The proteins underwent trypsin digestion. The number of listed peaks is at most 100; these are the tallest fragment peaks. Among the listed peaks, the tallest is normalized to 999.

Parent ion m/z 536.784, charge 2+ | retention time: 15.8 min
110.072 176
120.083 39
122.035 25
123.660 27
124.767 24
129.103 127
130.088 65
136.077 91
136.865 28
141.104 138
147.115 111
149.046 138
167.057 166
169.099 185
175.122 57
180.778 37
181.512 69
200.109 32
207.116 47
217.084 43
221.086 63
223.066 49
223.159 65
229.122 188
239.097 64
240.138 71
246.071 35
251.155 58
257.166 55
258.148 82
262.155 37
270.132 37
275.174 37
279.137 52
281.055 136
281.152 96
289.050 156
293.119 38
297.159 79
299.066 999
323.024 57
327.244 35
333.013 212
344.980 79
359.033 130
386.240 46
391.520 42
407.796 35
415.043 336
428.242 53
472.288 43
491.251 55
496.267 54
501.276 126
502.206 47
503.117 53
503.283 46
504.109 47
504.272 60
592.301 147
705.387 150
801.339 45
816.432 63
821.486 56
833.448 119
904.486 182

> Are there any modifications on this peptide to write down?
Nope.

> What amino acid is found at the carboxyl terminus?
Lysine [K].

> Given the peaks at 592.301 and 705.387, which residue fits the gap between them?
The residue mass of leucine or isoleucine (L/I) is 113.084, which matches the gap of 113.086.

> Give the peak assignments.
y1: 147.115
y2: 275.174
y4: 491.251
y5: 592.301
y6: 705.387
y7: 833.448
y8: 904.486
y9 2+: 501.276
b2: 169.099
b3: 240.138
y1-H2O: 129.103
y1-NH3: 130.088
y2-H2O: 257.166
y2-NH3: 258.148
a2: 141.104
PAQ internal: 297.159

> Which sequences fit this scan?
APAQLTSEQK
Reliability: very high

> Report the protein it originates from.
Bifunctional purine biosynthesis protein ATIC (BEST:GH11240, Q9VC18), residues 513 to 522; number of other genes with the same peptide: 1.

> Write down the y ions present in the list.
y1, y2, y4, y5, y6, y7, y8 and y9.

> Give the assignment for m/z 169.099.
m/z 169.099 represents b2, namely the first 2 residues (AP), charge 1+.

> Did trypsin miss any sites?
None were missed.